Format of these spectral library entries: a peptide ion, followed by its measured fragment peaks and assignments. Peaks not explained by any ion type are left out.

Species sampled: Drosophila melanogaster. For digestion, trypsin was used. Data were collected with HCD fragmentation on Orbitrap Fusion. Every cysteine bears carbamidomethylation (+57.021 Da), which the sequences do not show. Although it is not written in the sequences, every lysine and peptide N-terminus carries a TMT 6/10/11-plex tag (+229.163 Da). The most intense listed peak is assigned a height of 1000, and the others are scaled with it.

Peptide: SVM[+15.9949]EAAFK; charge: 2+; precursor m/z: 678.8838
230.170 331 "tag ion"
289.207 58 "a1"
317.202 169 "b1"
376.275 148 "y1"
388.275 270 "a2"
398.260 20 "b2-18"
416.271 107 "b2"
471.256 25 "y6^2"
499.308 57 "b3-64"
523.343 91 "y2"
594.380 73 "y3"
628.350 112 "b4-64"
646.884 1000 "precursor-64^2"
665.418 114 "y4"
692.349 22 "b4"
699.386 99 "b5-64"
763.387 24 "b5"
770.423 109 "b6-64"
776.451 38 "y5-18"
794.460 65 "y5"
877.499 117 "y6-64"
917.490 38 "b7-64"
976.567 42 "y7-64"
ID confidence: very high, 99%

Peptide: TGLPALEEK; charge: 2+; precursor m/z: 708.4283
141.102 63 "internal PA-28"
169.097 90 "internal PA"
230.170 1000 "tag ion"
282.181 76 "internal LPA"
303.223 83 "a1"
331.217 175 "b1"
360.244 51 "a2"
376.275 339 "y1"
388.239 472 "b2"
411.223 49 "internal PALE"
473.329 433 "a3"
501.323 467 "b3"
505.317 196 "y2"
634.361 190 "y3"
641.419 68 "a5"
669.413 194 "b5"
699.426 49 "precursor-18^2"
747.442 153 "y4"
754.504 57 "a6"
782.500 82 "b6"
818.480 103 "y5"
883.546 44 "a7"
911.544 68 "b7"
915.533 718 "y6"
1040.584 80 "b8"
1085.640 116 "y8"
ID confidence: very high, 99%

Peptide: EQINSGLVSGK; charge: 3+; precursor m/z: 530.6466
145.061 22 "internal SG"
159.113 35 "internal VS-28"
184.071 66 "internal NS-18"
187.107 32 "internal VS"
202.082 38 "internal NS"
230.169 242 "tag ion"
241.092 28 "internal NSG-18"
259.103 16 "internal NSG"
260.668 17 "y3^2"
331.217 34 "a1"
359.212 104 "b1"
376.275 151 "y1"
433.297 386 "y2"
459.276 54 "a2"
469.260 23 "b2-18"
487.271 509 "b2"
502.317 29 "y3-18"
520.329 1000 "y3"
572.359 87 "a3"
600.355 260 "b3"
619.397 282 "y4"
714.398 167 "b4"
732.482 26 "y5"
773.431 40 "a5"
783.418 26 "b5-18"
801.429 148 "b5"
830.451 61 "a6"
840.439 81 "b6-18"
841.424 77 "b6-17"
858.451 726 "b6"
943.538 133 "a7"
954.509 17 "b7-17"
971.535 160 "b7"
ID confidence: very high, 99%